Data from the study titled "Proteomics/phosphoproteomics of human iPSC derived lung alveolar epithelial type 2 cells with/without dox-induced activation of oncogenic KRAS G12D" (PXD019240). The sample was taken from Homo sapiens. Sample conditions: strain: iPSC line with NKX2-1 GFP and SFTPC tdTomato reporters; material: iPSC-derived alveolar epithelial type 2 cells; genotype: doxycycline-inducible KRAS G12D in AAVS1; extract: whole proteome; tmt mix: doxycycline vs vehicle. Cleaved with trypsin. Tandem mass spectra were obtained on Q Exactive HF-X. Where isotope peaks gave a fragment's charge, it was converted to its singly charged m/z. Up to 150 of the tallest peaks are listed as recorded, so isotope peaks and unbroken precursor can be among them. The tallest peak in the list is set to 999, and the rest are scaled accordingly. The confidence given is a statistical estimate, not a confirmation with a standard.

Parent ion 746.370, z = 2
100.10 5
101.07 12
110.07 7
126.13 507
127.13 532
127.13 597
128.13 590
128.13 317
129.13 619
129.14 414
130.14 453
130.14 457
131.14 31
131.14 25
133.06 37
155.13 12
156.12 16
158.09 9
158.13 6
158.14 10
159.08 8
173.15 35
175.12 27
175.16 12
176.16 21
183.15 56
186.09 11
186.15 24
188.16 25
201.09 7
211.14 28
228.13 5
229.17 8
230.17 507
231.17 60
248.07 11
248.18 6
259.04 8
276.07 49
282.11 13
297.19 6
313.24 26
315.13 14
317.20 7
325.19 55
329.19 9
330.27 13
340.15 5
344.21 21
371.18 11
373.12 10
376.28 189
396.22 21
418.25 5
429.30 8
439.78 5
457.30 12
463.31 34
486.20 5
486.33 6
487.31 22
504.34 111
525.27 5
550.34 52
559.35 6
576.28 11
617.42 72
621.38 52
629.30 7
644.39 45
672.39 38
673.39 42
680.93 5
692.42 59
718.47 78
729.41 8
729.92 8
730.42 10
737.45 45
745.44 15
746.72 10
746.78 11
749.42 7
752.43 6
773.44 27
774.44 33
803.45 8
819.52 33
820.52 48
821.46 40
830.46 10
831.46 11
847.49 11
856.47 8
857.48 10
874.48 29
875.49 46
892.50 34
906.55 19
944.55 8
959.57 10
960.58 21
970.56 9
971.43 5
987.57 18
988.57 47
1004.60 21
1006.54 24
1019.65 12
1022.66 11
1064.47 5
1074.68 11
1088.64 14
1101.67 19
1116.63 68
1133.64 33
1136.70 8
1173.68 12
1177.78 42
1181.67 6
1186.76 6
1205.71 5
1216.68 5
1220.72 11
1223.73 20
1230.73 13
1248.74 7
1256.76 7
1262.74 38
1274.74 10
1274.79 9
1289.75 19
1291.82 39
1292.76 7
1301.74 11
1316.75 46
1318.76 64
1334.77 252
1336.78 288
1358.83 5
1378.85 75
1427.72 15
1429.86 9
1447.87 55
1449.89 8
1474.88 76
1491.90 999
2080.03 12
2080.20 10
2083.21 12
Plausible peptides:
  DC[+57.0215]PLNAEAASSK[+229.1629] | 0.90
Cleavages seen: 10 of 11
Protein: AP-1 complex subunit beta-1 (AP1B1, Q10567)
Observed mass: 1490.725 Da
Order not fixed by the main ion series: D1-C2
Fragment assignments: 376.28: y1; 463.31: y2; 550.34: y3; 621.38: y4; 692.42: y5; 821.46: y6; 892.50: y7; 1006.54: y8; 1216.68: y10; 276.07: b2; 373.12: b3; 486.20: b4; 803.45: y6-H2O; 874.48: y7-H2O; 248.07: a2; 230.17: tag ion; 126.13: tag reporter; 127.13: tag reporter; 127.13: tag reporter; 128.13: tag reporter; 128.13: tag reporter; 129.13: tag reporter; 129.14: tag reporter; 130.14: tag reporter; 130.14: tag reporter; 131.14: tag reporter; 131.14: tag reporter; 231.17: tag ion 13C